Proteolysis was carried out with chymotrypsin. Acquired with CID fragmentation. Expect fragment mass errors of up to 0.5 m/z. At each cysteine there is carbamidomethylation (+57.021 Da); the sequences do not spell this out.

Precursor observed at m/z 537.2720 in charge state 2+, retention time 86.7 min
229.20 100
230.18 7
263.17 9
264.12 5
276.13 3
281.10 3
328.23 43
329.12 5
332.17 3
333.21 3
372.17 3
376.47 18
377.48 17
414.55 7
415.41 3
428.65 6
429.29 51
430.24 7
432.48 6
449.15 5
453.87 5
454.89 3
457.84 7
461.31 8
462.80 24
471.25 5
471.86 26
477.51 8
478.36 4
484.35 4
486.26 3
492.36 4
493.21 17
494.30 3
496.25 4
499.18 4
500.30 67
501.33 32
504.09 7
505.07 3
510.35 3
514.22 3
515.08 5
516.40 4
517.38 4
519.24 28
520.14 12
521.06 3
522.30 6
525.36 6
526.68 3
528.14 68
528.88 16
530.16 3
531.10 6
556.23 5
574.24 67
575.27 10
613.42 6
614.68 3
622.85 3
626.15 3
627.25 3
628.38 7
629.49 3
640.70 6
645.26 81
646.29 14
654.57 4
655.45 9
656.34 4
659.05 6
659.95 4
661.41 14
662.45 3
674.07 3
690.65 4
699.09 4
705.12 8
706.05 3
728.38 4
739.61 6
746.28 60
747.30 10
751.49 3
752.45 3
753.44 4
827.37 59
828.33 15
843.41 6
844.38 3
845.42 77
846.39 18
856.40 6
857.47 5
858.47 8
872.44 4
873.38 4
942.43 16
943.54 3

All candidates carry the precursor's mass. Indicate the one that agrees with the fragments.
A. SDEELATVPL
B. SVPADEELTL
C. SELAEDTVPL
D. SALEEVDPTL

It's A: SDEELATVPL.

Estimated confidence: very strong, 99%
Ion assignments: y2 229.20, y3 328.23, b3 332.17, y4 429.29, y4 iso1 430.24, y5 500.30, precursor-18^2 528.14, b5-18 556.23, b5 574.24, b5 iso1 575.27, y6 613.42, b6-18 627.25, b6 645.26, b6 iso1 646.29, b7-18 728.38, b7 746.28, b7 iso1 747.30, b8-18 827.37, b8-18 iso1 828.33, b8 845.42, b8 iso1 846.39, b9 942.43, b9 iso1 943.54